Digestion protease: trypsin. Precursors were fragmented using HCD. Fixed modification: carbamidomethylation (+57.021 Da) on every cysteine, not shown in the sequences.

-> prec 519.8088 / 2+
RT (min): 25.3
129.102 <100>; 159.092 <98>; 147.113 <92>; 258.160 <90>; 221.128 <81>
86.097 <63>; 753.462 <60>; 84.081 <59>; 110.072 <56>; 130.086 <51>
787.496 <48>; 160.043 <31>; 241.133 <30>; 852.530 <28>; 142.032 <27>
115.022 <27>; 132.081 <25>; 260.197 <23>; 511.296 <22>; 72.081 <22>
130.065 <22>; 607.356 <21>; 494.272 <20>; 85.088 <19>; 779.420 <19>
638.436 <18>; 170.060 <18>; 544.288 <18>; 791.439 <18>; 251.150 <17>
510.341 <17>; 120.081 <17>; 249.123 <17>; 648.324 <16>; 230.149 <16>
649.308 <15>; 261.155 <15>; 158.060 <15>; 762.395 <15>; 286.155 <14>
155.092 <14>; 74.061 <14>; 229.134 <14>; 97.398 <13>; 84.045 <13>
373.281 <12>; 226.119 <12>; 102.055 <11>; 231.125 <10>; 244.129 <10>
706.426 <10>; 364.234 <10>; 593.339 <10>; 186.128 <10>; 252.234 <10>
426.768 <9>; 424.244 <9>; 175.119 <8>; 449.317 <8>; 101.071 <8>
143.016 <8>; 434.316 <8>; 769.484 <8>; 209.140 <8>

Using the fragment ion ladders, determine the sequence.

Since the precursor at m/z 519.8088 has charge 2+, its neutral mass is 1037.603 Da.

y series from the C-terminal end, starting value H2O + H+ (19.018):
y1 147.113: +128.095 = K
y2 260.197: +113.084 = L/I
y3 373.281: +113.084 = L/I
y4 510.341: +137.060 = H
y5 638.436: +128.095 = K
y6 753.462: +115.026 = a mass that would fit D
y7 852.530: +99.068 = V
Spacing between the final y ion and MH+: 186.08 = W

Starting from a proton (1.007), the b series reads from the N-terminus:
b2 286.155: +285.148 = possibly E + R, or V + W (order not shown)
b? 779.420: +493.265 = an unassigned stretch
Delta (MH+ - H2O - last b): 241.18 = possibly K + L/I (order not shown)

That gives WV<115.026>KHLLK; these steps do not settle the rest. L stands for leucine or isoleucine, which have the same mass.

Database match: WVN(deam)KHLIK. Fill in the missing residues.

115.026: N(deam), 115.027 by calculation
Calculated mass 1037.602 Da; observed 1037.603 Da.

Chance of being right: 0.99
Peak labels: 147.11 [y1] | 260.20 [y2] | 373.28 [y3] | 510.34 [y4] | 638.44 [y5] | 753.46 [y6] | 852.53 [y7] | 426.77 [y7(2+)] | 286.16 [b2] | 779.42 [b6] | 129.10 [y1-H2O] | 130.09 [y1-NH3] | 648.32 [b5-H2O] | 649.31 [b5-NH3] | 762.40 [b6-NH3] | 258.16 [a2] | 511.30 [precursor-NH3(2+)] | 244.13 [int N(deam)K] | 251.15 [int HL] | 364.23 [int HLI] | 494.27 [int N(deam)KHL] | 72.08 [Imm-V] | 84.08 [Imm-K-NH3] | 86.10 [Imm-L/I] | 110.07 [Imm-H] | 159.09 [Imm-W]